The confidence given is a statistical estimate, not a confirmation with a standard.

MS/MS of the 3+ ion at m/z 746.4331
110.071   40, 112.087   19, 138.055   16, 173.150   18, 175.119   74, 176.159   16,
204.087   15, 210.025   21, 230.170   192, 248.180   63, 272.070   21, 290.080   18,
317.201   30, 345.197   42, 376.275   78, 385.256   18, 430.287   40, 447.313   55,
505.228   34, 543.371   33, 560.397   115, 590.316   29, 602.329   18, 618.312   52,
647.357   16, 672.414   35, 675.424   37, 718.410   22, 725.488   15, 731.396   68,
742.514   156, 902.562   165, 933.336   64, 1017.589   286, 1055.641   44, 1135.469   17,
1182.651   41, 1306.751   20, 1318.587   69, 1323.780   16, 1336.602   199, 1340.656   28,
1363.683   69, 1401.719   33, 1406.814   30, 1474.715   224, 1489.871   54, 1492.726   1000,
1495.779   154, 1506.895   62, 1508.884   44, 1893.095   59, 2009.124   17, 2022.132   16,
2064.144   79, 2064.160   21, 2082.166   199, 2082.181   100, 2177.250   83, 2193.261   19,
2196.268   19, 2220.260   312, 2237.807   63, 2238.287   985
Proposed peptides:
1) (tmt)-DC(cam)ILPPTRPTDK(tmt)PLR - confident, 99%
PTMs: a TMT 6/10/11-plex tag on the N-terminus, carbamidomethylation on C2 and a TMT 6/10/11-plex tag on K12; Elemental formula: C93[13C]8H171N25[15N]2O27S; Precursor error: +0.3 ppm; Share of listed intensity explained: 19%; Cleavages seen: 8 of 14; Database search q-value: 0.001; Precursor neutral mass: 2236.277 Da; Cleavage: one end was not made by the enzyme
Fragment annotation:
mz,ion
112.087,immonium R-NH3
175.119,y1
230.170,whole tag
317.201,a1
345.197,b1
385.256,y3
505.228,b2
590.316,a3
618.312,b3
725.488,y4-NH3
731.396,b4
742.514,y4
1055.641,y7
1182.651,b8
1489.871,y11-NH3
1495.779,b11
1506.895,y11
1893.095,y14

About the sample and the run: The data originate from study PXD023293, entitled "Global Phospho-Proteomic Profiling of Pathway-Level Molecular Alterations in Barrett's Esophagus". The sample derives from Homo sapiens. Sample details: material: esophageal biopsy; multiplexed: Barrett's esophagus, paired adjacent normal and non-Barrett's control biopsies. Proteolytic enzyme: trypsin. Analysis was carried out on Q Exactive HF-X. Fragment peaks have been charge-reduced to 1+ wherever their charge could be determined.